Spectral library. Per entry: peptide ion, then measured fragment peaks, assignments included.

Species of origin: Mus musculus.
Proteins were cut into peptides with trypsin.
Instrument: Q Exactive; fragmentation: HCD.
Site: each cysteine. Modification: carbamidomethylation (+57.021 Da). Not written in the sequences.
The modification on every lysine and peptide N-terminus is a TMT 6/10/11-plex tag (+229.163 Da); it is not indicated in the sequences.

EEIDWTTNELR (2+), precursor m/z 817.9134
110.072 | 647; 112.087 | 781 (immonium R-NH3); 115.087 | 630; 116.071 | 936; 136.075 | 653; 156.113 | 917; 158.092 | 1897 (y1-NH3); 159.091 | 1338 (immonium W);
175.119 | 6611 (y1); 176.160 | 627; 188.160 | 1198; 216.098 | 811 (TN internal); 230.170 | 6489 (cleaved tag); 244.093 | 740 (NE internal); 271.176 | 1310 (y2-NH3); 288.203 | 6919 (y2);
299.061 | 997; 331.217 | 3074 (a1); 335.149 | 922; 359.028 | 694; 359.212 | 4370 (b1); 376.275 | 861; 460.260 | 2581 (a2); 488.255 | 5952 (b2);
514.261 | 685 (y4-NH3); 573.345 | 643 (a3); 601.338 | 1937 (b3); 632.337 | 624 (y5); 716.365 | 10000 (b4); 733.384 | 664 (y6); 874.445 | 666 (a5); 875.438 | 945;
902.443 | 2073 (b5); 919.461 | 6357 (y7); 985.483 | 676 (b6-H2O); 1003.490 | 883 (b6); 1034.489 | 1039 (y8); 1276.619 | 663 (y10); 1477.695 | 1594; 1479.698 | 1396
Match probability: 0.99

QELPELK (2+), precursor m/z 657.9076
110.072 | 766; 136.076 | 739; 173.150 | 619; 175.119 | 1351; 176.160 | 698; 186.153 | 672; 188.160 | 925; 230.170 | 10000 (cleaved tag);
247.197 | 477; 301.207 | 526; 301.244 | 883; 329.239 | 1587; 330.233 | 1120 (a1); 358.229 | 2747 (b1); 359.237 | 506; 376.276 | 3274 (y1);
428.308 | 819; 433.298 | 563; 447.314 | 1129; 459.277 | 1675 (a2); 486.293 | 489; 487.272 | 6406 (b2); 489.361 | 2229 (y2); 499.344 | 455;
572.361 | 679 (a3); 576.357 | 657; 600.355 | 2996 (b3); 628.388 | 723; 689.441 | 485; 715.456 | 4636 (y4); 728.414 | 859; 757.431 | 496;
826.452 | 754 (b5); 828.542 | 776 (y5); 886.482 | 533; 908.517 | 511; 909.017 | 629; 957.605 | 487; 1157.667 | 845; 1159.686 | 1017
Match probability: 0.95